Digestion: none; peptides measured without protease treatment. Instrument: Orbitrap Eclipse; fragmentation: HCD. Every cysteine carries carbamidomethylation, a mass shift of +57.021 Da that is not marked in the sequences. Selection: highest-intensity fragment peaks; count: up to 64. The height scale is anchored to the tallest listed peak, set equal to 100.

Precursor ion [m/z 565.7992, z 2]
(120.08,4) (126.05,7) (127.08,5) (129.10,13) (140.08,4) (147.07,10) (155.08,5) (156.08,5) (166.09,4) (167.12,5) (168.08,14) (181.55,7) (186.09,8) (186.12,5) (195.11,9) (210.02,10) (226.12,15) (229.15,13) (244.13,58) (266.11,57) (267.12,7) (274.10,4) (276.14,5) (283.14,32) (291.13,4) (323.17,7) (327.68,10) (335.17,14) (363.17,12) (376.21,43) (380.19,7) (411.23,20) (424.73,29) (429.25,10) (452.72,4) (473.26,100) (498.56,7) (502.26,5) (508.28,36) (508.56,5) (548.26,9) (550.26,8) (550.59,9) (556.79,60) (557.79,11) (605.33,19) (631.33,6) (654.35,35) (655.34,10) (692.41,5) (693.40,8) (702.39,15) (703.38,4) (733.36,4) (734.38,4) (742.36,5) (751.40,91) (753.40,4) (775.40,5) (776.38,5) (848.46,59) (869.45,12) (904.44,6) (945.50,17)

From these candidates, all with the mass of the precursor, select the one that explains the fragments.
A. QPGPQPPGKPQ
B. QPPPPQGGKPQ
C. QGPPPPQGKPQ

C, sequence QGPPPPQGKPQ. Matching b and y ions: 10 for A, 5 for B and 14 for C.

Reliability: 0.99
Ion assignments:
147.07  y1
244.13  y2
429.25  y4
654.35  y6
327.68  y6^2
751.40  y7
376.21  y7^2
848.46  y8
424.73  y8^2
945.50  y9
473.26  y9^2
186.09  b2
283.14  b3
380.19  b4
226.12  y2-H2O
411.23  y4-H2O
734.38  y7-NH3
168.08  b2-H2O
266.11  b3-NH3
363.17  b4-NH3
869.45  b9-H2O
556.79  prec-H2O^2
127.08  internal-GP-CO
155.08  internal-GP
167.12  internal-PP-CO
186.12  internal-GK
195.11  internal-PP
508.28  internal-PPQGK
605.33  internal-PPPQGK